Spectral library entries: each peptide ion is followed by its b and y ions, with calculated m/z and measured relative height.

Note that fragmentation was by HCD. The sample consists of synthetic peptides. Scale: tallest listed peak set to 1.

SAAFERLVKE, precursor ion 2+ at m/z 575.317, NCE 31
[148.06,0.14] "y1"
[159.08,0.70] "b2"
[230.11,0.37] "b3"
[276.16,0.75] "y2"
[375.22,0.10] "y3"
[377.18,0.06] "b4"
[388.21,0.03] "b7^2+"
[460.76,0.21] "y7^2+"
[496.28,0.50] "y8^2+"
[501.79,0.03] "b9^2+"
[531.80,0.20] "y9^2+"
[644.41,0.16] "y5"
[662.33,0.10] "b6"
[773.45,0.40] "y6"
[775.41,0.27] "b7"
[874.48,1.00] "b8"
[920.52,0.47] "y7"
[991.56,0.44] "y8"
[1002.57,0.12] "b9"

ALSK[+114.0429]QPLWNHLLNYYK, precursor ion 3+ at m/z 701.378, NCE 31
[147.11,0.32] "y1"
[185.13,0.76] "b2"
[272.16,0.08] "b3"
[310.18,0.22] "y2"
[473.24,0.07] "y3"
[475.76,0.10] "y7^2+"
[514.30,0.05] "b4"
[532.78,0.06] "y8^2+"
[587.28,0.15] "y4"
[625.82,0.14] "y9^2+"
[642.36,0.12] "b5"
[682.36,0.16] "y10^2+"
[700.37,0.21] "y5"
[701.88,0.37] "b11^2+"
[730.89,1.00] "y11^2+"
[794.92,0.14] "y12^2+"
[813.45,0.17] "y6"
[815.45,0.05] "b13^2+"
[852.49,0.04] "b7"
[915.99,0.14] "y13^2+"
[950.51,0.20] "y7"
[959.50,0.59] "y14^2+"
[1064.55,0.15] "y8"
[1250.63,0.11] "y9"
[1289.67,0.04] "b10"
[1460.77,0.21] "y11"

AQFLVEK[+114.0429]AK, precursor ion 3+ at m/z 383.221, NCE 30
[147.11,0.14] "y1"
[200.10,1.00] "b2"
[218.15,0.30] "y2"
[347.17,0.75] "b3"
[460.29,0.55] "y3"
[559.32,0.02] "b5"
[589.33,0.80] "y4"
[688.40,0.75] "y5"
[801.48,0.13] "y6"

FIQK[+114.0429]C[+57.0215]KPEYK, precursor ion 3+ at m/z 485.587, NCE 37
[147.11,0.72] "y1"
[261.16,0.20] "b2"
[310.18,1.00] "y2"
[533.77,0.12] "y7^2+"
[536.27,0.97] "y4"
[597.80,0.10] "y8^2+"
[654.34,0.08] "y9^2+"
[664.37,0.22] "y5"
[824.40,0.29] "y6"
[1066.54,0.11] "y7"

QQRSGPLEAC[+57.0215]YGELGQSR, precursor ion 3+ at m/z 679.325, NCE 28
[175.12,0.09] "y1"
[262.15,0.06] "y2"
[327.67,0.02] "b6^2+"
[384.21,0.02] "b7^2+"
[390.21,0.02] "y3"
[447.23,0.43] "y4"
[448.73,0.14] "b8^2+"
[455.22,0.06] "y8^2+"
[484.25,0.19] "b9^2+"
[535.24,0.06] "y9^2+"
[557.28,0.02] "b5"
[560.32,0.31] "y5"
[564.27,0.09] "b10^2+"
[645.80,0.02] "b11^2+"
[689.36,0.16] "y6"
[738.83,0.06] "b13^2+"
[746.38,1.00] "y7"
[767.42,0.14] "b7"
[890.43,0.02] "y16^2+"
[896.46,0.23] "b8"
[909.44,0.58] "y8"
[967.50,0.21] "b9"
[1069.47,0.23] "y9"
[1127.53,0.06] "b10"
[1140.51,0.14] "y10"
[1269.55,0.02] "y11"

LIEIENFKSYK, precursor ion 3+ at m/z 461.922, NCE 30
[147.11,0.40] "y1"
[227.18,0.56] "b2"
[263.16,0.01] "y4^2+"
[310.18,0.23] "y2"
[336.69,0.01] "y5^2+"
[356.22,0.41] "b3"
[393.71,0.14] "y6^2+"
[397.21,0.86] "y3"
[458.23,0.05] "y7^2+"
[469.30,0.08] "b4"
[514.77,0.12] "y8^2+"
[525.30,0.03] "y4"
[598.34,0.05] "b5"
[635.84,0.08] "y10^2+"
[672.37,0.07] "y5"
[786.41,0.77] "y6"
[915.46,1.00] "y7"
[1028.54,0.32] "y8"
[1157.58,0.09] "y9"

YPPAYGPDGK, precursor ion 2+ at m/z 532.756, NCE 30
[147.11,0.02] "y1"
[204.13,0.13] "y2"
[261.12,0.19] "b2"
[402.70,0.15] "y8^2+"
[416.21,0.05] "y4"
[429.21,0.03] "b4"
[451.22,0.67] "y9^2+"
[473.24,0.11] "y5"
[636.30,0.14] "y6"
[707.34,0.08] "y7"
[804.39,1.00] "y8"
[901.44,0.05] "y9"

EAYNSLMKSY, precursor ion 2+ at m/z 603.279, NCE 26
[182.08,0.69] "y1"
[201.09,0.50] "b2"
[269.11,0.89] "y2"
[364.15,0.14] "b3"
[397.21,1.00] "y3"
[421.71,0.04] "y7^2+"
[469.23,0.01] "b8^2+"
[478.19,0.06] "b4"
[503.24,0.31] "y8^2+"
[512.74,0.05] "b9^2+"
[528.25,0.85] "y4"
[538.76,0.03] "y9^2+"
[565.23,0.08] "b5"
[641.33,0.49] "y5"
[678.31,0.10] "b6"
[728.36,0.71] "y6"
[809.35,0.07] "b7"
[842.41,0.66] "y7"
[937.44,0.03] "b8"
[1005.47,0.46] "y8"
[1024.48,0.15] "b9"
[1076.51,0.05] "y9"

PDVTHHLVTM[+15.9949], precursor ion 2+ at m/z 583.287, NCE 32
[166.05,1.00] "y1"
[213.09,0.33] "b2"
[267.10,0.66] "y2"
[312.16,0.08] "b3"
[344.16,0.14] "b6^2+"
[400.71,0.14] "b7^2+"
[450.24,0.12] "b8^2+"
[550.26,0.11] "b5"
[616.31,0.10] "y5"
[687.32,0.17] "b6"
[800.40,0.26] "b7"
[854.42,0.10] "y7"
[899.47,0.24] "b8"

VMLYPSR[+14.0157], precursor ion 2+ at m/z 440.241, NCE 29
[189.13,0.23] "y1"
[231.12,0.52] "b2"
[268.64,0.01] "y4^2+"
[276.17,0.02] "y2"
[344.20,0.08] "b3"
[373.22,0.50] "y3"
[390.71,0.01] "y6^2+"
[536.28,0.47] "y4"
[604.32,0.03] "b5"
[649.37,1.00] "y5"
[780.41,0.20] "y6"

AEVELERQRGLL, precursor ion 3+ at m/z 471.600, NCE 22
[201.09,0.23] "b2"
[300.16,0.02] "b3"
[436.26,0.02] "y7^2+"
[492.80,0.05] "y8^2+"
[557.32,0.22] "y9^2+"
[606.86,1.00] "y10^2+"
[641.35,0.01] "b11^2+"
[671.38,0.14] "y11^2+"

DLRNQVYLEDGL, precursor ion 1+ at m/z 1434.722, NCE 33
[229.12,0.03] "b2"
[385.22,0.14] "b3"
[433.19,0.02] "y4"
[499.26,0.11] "b4"
[627.32,0.05] "b5"
[726.39,0.05] "b6"
[889.45,0.04] "b7"
[1002.54,0.03] "b8"
[1131.58,0.30] "b9"
[1206.61,0.08] "y10"
[1246.61,1.00] "b10"
[1319.70,0.54] "y11"

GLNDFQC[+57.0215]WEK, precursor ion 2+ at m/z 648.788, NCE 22
[147.11,0.29] "y1"
[171.11,0.46] "b2"
[276.16,0.23] "y2"
[285.16,0.20] "b3"
[400.18,0.24] "b4"
[449.20,0.03] "y6^2+"
[462.23,0.22] "y3"
[506.71,0.03] "y7^2+"
[547.25,0.14] "b5"
[563.73,1.00] "y8^2+"
[620.28,0.07] "y9^2+"
[622.27,0.54] "y4"
[675.31,0.09] "b6"
[750.32,0.46] "y5"
[835.34,0.03] "b7"
[897.39,0.41] "y6"
[1012.42,0.38] "y7"
[1021.42,0.03] "b8"
[1126.46,0.52] "y8"
[1150.46,0.05] "b9"

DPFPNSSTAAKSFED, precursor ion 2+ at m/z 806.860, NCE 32
[134.04,0.06] "y1"
[213.09,1.00] "b2"
[263.09,0.13] "y2"
[360.16,0.57] "b3"
[410.16,0.05] "y3"
[457.21,0.06] "b4"
[497.19,0.05] "y4"
[571.25,0.05] "b5"
[602.29,0.03] "b12^2+"
[625.28,0.37] "y5"
[627.29,0.67] "y12^2+"
[658.28,0.03] "b6"
[696.32,0.26] "y6"
[700.82,0.17] "y13^2+"
[767.36,0.20] "y7"
[868.40,0.13] "y8"
[917.40,0.05] "b9"
[955.44,0.21] "y9"
[988.44,0.08] "b10"
[1042.47,0.29] "y10"
[1156.51,0.23] "y11"
[1203.56,0.02] "b12"
[1253.56,0.93] "y12"
[1400.63,0.09] "y13"